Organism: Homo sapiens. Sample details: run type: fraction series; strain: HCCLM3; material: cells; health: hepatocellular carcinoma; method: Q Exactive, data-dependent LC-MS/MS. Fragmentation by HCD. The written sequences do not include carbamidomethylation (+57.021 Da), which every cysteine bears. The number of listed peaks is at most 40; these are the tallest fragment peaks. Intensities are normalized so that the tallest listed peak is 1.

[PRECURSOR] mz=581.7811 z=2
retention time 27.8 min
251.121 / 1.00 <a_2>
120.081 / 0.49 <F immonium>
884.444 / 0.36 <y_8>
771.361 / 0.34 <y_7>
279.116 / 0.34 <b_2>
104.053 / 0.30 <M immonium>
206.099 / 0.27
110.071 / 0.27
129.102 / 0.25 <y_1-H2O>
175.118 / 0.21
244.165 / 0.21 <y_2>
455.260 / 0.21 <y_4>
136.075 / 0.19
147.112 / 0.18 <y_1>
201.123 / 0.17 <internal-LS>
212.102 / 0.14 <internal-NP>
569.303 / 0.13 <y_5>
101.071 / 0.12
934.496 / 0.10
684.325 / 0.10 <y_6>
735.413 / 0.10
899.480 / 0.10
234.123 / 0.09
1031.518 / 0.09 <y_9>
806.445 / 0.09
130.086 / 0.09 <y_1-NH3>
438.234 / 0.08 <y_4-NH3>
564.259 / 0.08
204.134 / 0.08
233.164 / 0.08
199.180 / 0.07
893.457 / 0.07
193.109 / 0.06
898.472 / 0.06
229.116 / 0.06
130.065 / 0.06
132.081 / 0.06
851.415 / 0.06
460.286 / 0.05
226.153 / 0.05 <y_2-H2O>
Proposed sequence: MFLSDNPNPK [99%]
Formula: C51H79N13O16S | Error: -1.0 ppm | Share of listed intensity explained: 66%